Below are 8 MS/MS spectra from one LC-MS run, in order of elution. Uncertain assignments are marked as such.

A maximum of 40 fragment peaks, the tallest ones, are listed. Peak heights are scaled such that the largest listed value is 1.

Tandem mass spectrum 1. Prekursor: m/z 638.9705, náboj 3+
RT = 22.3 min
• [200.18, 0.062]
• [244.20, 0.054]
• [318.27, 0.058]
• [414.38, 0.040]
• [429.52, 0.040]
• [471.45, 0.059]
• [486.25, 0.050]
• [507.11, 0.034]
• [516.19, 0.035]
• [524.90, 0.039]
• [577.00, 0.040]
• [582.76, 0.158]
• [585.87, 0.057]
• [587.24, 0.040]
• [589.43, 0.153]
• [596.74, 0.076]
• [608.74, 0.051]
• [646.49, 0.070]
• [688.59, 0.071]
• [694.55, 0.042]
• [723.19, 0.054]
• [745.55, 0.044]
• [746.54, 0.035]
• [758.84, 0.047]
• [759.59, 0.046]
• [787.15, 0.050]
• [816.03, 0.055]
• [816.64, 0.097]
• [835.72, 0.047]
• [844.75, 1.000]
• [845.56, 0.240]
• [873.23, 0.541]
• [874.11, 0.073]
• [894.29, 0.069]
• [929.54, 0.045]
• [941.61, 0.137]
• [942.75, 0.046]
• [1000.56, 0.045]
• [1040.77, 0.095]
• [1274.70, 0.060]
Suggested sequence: not identified

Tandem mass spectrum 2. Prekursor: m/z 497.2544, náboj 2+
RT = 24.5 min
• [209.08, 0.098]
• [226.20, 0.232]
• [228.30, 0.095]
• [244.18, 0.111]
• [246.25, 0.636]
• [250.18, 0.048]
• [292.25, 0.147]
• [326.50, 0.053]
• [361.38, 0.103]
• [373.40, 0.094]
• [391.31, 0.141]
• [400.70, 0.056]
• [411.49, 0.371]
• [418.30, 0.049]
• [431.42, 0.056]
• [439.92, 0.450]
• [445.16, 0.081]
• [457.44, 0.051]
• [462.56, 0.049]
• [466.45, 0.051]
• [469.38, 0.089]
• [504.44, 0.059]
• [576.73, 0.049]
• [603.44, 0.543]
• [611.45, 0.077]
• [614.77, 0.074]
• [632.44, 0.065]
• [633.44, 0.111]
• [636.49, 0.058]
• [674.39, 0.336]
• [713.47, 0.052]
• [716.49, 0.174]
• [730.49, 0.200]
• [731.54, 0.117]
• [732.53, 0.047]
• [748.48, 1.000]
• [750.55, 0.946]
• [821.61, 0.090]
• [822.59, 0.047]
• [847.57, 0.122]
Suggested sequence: DKFLEDVK [0.99]
Share of listed intensity explained: 69% | Organism: Homo sapiens | Residues the ladder does not order: none
Interpreted peaks: y(2) = 246.25; y(3) = 361.38; y(5) = 603.44; y(6) = 750.55; y(7)^2+ = 439.92; b(2) = 244.18; b(3) = 391.31; b(4) = 504.44; b(5) = 633.44; b(6) = 748.48; b(7) = 847.57; y(2)-H2O = 228.30; b(2)-H2O = 226.20; b(3)-H2O = 373.40; b(6)-H2O = 730.49; b(6)-H2O iso1 = 731.54

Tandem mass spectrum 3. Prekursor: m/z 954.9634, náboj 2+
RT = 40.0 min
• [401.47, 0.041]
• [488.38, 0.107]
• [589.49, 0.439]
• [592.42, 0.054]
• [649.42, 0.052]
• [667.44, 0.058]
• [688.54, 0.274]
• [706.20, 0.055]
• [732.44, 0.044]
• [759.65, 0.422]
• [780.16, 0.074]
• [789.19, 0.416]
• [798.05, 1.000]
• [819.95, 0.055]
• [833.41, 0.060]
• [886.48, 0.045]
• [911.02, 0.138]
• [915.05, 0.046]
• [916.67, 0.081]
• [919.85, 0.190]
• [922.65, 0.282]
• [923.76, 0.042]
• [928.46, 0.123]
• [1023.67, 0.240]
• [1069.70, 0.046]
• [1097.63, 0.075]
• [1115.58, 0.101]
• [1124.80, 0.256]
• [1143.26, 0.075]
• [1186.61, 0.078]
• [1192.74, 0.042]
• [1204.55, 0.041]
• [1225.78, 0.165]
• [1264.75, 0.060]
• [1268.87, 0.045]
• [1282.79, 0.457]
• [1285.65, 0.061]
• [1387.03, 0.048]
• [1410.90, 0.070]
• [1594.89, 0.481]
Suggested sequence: (cam)-QEPSQGTTTYAVTSILR [0.40] or QE(cam)PSQGTTTYAVTSILR [0.30]
Positional isomers that this scan does not fully resolve.
Interpreted peaks (top candidate): y(3) = 401.47; y(4) = 488.38; y(5) = 589.49; y(6) = 688.54; y(7) = 759.65; y(8) = 922.65; y(9) = 1023.67; y(10) = 1124.80; y(11) = 1225.78; y(12) = 1282.79; y(13) = 1410.90; y(13)^2+ = 706.20; y(15) = 1594.89; y(15)^2+ = 798.05; b(8) = 886.48; y(12)-H2O = 1264.75; y(15)-H2O^2+ = 789.19; b(6)-NH3 = 667.44; b(11)-NH3 = 1204.55; y(8) iso1 = 923.76

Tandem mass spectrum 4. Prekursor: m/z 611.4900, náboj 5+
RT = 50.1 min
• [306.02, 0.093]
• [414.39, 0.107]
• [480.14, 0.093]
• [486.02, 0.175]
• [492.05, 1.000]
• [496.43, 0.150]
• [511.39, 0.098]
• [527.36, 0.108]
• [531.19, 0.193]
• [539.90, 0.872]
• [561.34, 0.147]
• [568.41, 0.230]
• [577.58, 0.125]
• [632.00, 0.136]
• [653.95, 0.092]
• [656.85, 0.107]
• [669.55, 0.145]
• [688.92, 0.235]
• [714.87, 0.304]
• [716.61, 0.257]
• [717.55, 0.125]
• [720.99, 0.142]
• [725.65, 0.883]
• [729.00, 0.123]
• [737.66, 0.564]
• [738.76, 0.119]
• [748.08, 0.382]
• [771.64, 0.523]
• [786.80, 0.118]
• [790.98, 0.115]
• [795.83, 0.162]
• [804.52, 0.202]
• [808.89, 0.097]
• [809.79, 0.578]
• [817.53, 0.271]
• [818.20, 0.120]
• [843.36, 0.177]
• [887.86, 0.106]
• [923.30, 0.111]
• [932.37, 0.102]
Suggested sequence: (cam)-VADALTNAVAHVDDMPNALSALSDLHAHK [0.45] or VADALTNAVAH(cam)VDDMPNALSALSDLHAHK [0.10] or VAD(cam)ALTNAVAHVDDMPNALSALSDLHAHK [0.10]
Positional isomers that this scan does not fully resolve.
Interpreted peaks (top candidate): y(9)^2+ = 496.43; y(10)^2+ = 539.90; y(12)^2+ = 632.00; y(13)^2+ = 688.92; y(14)^2+ = 737.66; y(20)^3+ = 714.87; y(21)^3+ = 748.08; y(22)^3+ = 771.64; y(23)^3+ = 809.79; y(24)^3+ = 843.36; b(4) = 414.39; b(5) = 527.36; b(14)^2+ = 725.65; b(15)^2+ = 790.98; b(18)^2+ = 932.37; y(4) or y(14)^3+ = 492.05

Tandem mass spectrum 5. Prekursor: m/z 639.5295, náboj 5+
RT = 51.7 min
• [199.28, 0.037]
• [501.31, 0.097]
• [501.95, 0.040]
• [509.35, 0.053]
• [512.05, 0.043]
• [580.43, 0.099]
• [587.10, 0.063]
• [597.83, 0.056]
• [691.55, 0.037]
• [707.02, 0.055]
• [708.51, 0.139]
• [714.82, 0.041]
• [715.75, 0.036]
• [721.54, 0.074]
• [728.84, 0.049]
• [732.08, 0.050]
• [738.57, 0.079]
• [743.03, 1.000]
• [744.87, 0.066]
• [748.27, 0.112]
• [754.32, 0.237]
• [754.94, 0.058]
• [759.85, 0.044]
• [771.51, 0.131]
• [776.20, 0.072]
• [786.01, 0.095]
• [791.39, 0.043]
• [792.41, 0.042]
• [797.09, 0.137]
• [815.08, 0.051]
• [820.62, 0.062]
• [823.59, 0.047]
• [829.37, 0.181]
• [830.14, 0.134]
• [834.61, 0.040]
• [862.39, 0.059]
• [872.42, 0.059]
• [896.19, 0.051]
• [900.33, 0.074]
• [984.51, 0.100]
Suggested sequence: (cam)-LLGNVLVC(cam)VLAHHFGKEFTPPVQAAYQK [0.10] or LLGNVLVC(cam)VLAHH(cam)FGKEFTPPVQAAYQK [0.10] or LLGNVLVC(cam)VLAH(cam)HFGKEFTPPVQAAYQK [0.10]
Positional isomers that this scan does not fully resolve.
Interpreted peaks (top candidate): y(4) = 509.35; y(5) = 580.43; y(6) = 708.51; y(9)^2+ = 501.31; y(13)^2+ = 754.32

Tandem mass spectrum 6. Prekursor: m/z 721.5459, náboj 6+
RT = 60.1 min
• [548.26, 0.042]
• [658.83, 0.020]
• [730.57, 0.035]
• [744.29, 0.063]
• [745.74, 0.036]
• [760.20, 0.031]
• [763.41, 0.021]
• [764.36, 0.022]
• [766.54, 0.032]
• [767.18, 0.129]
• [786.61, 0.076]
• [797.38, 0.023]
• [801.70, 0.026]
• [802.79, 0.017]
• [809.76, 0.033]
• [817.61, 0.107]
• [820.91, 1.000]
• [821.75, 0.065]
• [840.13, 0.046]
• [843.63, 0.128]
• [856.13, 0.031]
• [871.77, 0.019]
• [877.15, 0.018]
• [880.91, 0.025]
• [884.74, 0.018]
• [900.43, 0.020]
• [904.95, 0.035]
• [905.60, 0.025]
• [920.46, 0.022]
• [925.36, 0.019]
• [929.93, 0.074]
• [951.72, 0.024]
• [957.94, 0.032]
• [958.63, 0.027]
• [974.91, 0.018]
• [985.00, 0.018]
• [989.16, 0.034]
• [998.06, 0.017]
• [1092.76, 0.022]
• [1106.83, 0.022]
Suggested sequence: unidentified

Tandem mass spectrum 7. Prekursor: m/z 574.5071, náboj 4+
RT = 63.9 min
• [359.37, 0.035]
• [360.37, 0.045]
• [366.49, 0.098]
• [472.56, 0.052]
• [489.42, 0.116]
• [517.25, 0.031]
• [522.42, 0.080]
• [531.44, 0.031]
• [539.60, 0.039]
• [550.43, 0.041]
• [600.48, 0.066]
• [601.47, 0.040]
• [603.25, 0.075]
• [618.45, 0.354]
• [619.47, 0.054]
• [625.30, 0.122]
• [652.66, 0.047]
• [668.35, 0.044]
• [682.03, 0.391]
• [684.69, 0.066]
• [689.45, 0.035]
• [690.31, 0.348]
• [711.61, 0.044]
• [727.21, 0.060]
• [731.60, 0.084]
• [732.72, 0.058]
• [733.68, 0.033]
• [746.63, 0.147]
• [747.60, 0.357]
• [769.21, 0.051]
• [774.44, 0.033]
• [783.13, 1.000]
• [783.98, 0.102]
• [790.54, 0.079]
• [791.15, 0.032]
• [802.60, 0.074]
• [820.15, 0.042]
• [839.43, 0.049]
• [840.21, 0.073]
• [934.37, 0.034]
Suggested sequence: VQLSNDFDEYIMAIEQTIK plus a potassium ion in place of a proton (+37.956 Da), site not determined [0.40]
Interpreted peaks: y(4) = 489.42; y(5) = 618.45; y(6) = 731.60; y(6)^2+ = 366.49; y(7) = 802.60; y(12)^2+ = 746.63; y(13)^2+ = 820.15; b(10)^2+ = 625.30; b(11)^2+ = 682.03; b(12)^2+ = 747.60; b(13)^2+ = 783.13; b(14)^2+ = 839.43; y(5)-H2O = 600.48; y(5) iso1 = 619.47

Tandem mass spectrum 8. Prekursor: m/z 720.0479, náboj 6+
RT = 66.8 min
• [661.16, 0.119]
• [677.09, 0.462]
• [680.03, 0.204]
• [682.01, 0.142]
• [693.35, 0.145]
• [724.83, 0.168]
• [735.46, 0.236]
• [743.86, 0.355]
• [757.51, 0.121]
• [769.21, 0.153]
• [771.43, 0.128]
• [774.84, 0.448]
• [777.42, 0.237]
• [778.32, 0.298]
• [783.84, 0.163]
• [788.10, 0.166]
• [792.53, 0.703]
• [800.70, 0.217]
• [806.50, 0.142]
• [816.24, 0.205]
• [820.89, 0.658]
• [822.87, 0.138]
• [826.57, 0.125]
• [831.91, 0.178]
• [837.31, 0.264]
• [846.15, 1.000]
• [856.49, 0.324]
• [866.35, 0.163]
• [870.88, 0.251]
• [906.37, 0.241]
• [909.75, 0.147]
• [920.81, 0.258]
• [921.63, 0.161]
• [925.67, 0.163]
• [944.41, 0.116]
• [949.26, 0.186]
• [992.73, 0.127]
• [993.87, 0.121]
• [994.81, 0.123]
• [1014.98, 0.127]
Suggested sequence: LLSHC(cam)LLVTLAAH(cam)LPAEFTPAVHASLDKFLASVSTVLTSK [0.10] or (cam)-LLSHC(cam)LLVTLAAHLPAEFTPAVHASLDKFLASVSTVLTSK [0.10] or LLSH(cam)C(cam)LLVTLAAHLPAEFTPAVHASLDKFLASVSTVLTSK [0.05]
Positional isomers that this scan does not fully resolve.
Interpreted peaks (top candidate): y(7) = 735.46; y(10) = 992.73; b(13)^2+ = 743.86; b(14)^2+ = 800.70; b(17)^2+ = 949.26

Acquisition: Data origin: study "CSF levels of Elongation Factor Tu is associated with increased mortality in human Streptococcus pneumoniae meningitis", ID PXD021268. Source species: Homo sapiens. Sample details: material: cerebrospinal fluid; clinical group: pneumococcal meningitis; time: hospital admission, before antibiotics. The peptides come from proteins digested with trypsin. MS/MS on LTQ Orbitrap, fragmentation by CID. Low-resolution MS/MS; allow 0.5 m/z on fragment masses.